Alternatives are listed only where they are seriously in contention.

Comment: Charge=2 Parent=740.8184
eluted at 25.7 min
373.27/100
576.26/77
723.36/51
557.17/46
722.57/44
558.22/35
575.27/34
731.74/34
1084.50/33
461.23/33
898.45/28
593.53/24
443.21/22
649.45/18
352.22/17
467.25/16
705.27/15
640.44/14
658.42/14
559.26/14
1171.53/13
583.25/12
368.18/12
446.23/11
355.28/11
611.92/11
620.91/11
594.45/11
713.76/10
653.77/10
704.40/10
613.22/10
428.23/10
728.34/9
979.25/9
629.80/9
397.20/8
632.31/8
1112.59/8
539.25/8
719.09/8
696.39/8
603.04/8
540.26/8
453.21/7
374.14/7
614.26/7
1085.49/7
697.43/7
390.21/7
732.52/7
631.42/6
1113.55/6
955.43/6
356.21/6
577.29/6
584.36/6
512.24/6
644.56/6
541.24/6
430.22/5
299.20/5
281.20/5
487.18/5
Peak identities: y(4)+ at 397.20 | y(6)+ +GE at 583.25 | y(7)+ +L at 696.39 | y(14)++ at 653.77 | b(8)+ at 728.34 | b(10)+ +GL at 898.45 | b(11)+ +G at 955.43 | b(12)+ +E at 1084.50 | b(13)+ +S at 1171.53 | b(14)++ +S at 629.80 | b(15)++ +G at 658.42 | b(5)-NH3+ at 430.22 | a(7)+ at 613.22 | parent-H2O++ at 731.74 | b(12)+ M+1 at 1085.49
Ranking:
#1 SSSGQHGSGLGESSGF (confidence 99%)
Modified residues: none; Monoisotopic mass: 1479.6226 Da; Share of listed intensity explained: 20%; Cleavages seen: 9 of 15; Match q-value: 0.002; Source protein: Hornerin (HRNR, Q86YZ3); Protein's organism: Homo sapiens; Residues the ladder does not order: S3-S8

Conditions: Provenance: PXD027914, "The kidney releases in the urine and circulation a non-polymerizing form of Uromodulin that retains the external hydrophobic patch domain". Material from Homo sapiens was analysed. Experimental condition: method: Orbitrap Fusion Lumos, chymotrypsin digest, CID. The proteins were cleaved with chymotrypsin. Fragmentation was carried out by CID. MS2 resolution: low (0.5 m/z tolerance).